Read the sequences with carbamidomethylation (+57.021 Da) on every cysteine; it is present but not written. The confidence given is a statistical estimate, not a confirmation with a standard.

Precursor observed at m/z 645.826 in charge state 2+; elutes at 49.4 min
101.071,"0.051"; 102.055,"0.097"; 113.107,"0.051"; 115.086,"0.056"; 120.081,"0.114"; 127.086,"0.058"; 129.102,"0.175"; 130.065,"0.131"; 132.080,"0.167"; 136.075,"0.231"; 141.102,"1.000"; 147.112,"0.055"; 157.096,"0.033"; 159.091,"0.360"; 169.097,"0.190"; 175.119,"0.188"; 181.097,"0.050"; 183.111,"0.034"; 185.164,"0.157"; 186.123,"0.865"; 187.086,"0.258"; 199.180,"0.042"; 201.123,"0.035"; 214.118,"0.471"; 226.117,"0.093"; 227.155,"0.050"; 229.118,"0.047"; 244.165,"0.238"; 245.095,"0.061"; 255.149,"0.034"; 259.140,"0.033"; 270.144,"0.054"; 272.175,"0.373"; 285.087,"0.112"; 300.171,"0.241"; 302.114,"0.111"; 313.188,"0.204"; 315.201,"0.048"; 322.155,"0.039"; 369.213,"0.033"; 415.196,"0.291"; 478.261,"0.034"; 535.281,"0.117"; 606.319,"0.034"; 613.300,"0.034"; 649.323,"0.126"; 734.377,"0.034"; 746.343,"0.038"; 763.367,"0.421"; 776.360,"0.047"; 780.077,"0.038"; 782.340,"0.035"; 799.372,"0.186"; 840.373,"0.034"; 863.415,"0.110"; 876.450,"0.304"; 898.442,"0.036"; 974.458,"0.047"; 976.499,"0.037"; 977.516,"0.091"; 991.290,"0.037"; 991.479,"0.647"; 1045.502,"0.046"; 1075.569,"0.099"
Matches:
1) LWDLNNGTTTR (99%)
Chemical formula: C55H87N17O19; Share of listed intensity explained: 34%; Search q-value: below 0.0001; From protein: Guanine nucleotide-binding protein subunit beta-like protein (PANT1444_LOCUS20531, A0A7S0I4M9); Residues: 106-116; Measured neutral mass: 1289.637 Da; Order not fixed by the main ion series: L1-W2
Annotated peaks:
101.071,"0.051" [?]; 102.055,"0.097" [?]; 113.107,"0.051" [?]; 115.086,"0.056" [?]; 120.081,"0.114" [?]; 127.086,"0.058" [?]; 129.102,"0.175" [?]; 130.065,"0.131" [?]; 132.080,"0.167" [?]; 136.075,"0.231" [?]; 141.102,"1.000" [?]; 147.112,"0.055" [?]; 157.096,"0.033" [?]; 159.091,"0.360" [imm(W)]; 169.097,"0.190" [?]; 175.119,"0.188" [y1+]; 181.097,"0.050" [?]; 183.111,"0.034" [?]; 185.164,"0.157" [?]; 186.123,"0.865" [?]; 187.086,"0.258" [?]; 199.180,"0.042" [?]; 201.123,"0.035" [?]; 214.118,"0.471" [?]; 226.117,"0.093" [?]; 227.155,"0.050" [?]; 229.118,"0.047" [?]; 244.165,"0.238" [?]; 245.095,"0.061" [?]; 255.149,"0.034" [?]; 259.140,"0.033" [y2-NH3+]; 270.144,"0.054" [?]; 272.175,"0.373" [a2+]; 285.087,"0.112" [?]; 300.171,"0.241" [b2+]; 302.114,"0.111" [?]; 313.188,"0.204" [?]; 315.201,"0.048" [?]; 322.155,"0.039" [?]; 369.213,"0.033" [?]; 415.196,"0.291" [b3+]; 478.261,"0.034" [y4+]; 535.281,"0.117" [y5+]; 606.319,"0.034" [?]; 613.300,"0.034" [?]; 649.323,"0.126" [y6+]; 734.377,"0.034" [?]; 746.343,"0.038" [y7-NH3+]; 763.367,"0.421" [y7+]; 776.360,"0.047" [?]; 780.077,"0.038" [?]; 782.340,"0.035" [?]; 799.372,"0.186" [?]; 840.373,"0.034" [?]; 863.415,"0.110" [?]; 876.450,"0.304" [y8+]; 898.442,"0.036" [?]; 974.458,"0.047" [y9-NH3+]; 976.499,"0.037" [?]; 977.516,"0.091" [?]; 991.290,"0.037" [?]; 991.479,"0.647" [y9+]; 1045.502,"0.046" [?]; 1075.569,"0.099" [?]

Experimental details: Source species: Phaeocystis antarctica. Tryptic digests of culture proteins; trap and C18 reverse-phase nano-LC (140 min gradient) on a Q Exactive Orbitrap, data-dependent top-10 MS2, label-free. Enzymatic digestion was performed using trypsin. For these measurements the instrument was Q Exactive.